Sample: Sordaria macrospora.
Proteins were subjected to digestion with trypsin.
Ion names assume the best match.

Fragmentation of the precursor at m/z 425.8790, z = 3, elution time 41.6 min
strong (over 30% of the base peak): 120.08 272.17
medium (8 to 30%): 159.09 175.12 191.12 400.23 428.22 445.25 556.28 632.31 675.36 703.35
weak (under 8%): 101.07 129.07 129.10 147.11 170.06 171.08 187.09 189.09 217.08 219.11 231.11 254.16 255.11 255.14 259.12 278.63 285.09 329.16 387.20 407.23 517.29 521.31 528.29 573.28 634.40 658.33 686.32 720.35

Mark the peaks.
mz,ion
175.12,y1
272.17,y2
387.20,y3
573.28,y4
720.35,y5
329.16,b3
428.22,b4
556.28,b5
703.35,b6
254.16,y2-H2O
255.14,y2-NH3
278.63,y4-NH3 2+
255.11,b2-NH3
686.32,b6-NH3
400.23,a4
528.29,a5
675.36,a6
101.07,immonium Q
120.08,immonium F
159.09,immonium W

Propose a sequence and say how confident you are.
DRGVQFWDPR (confidence 99%)

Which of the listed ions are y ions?
y1, y2, y3, y4 and y5.

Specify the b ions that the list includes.
b3, b4, b5 and b6.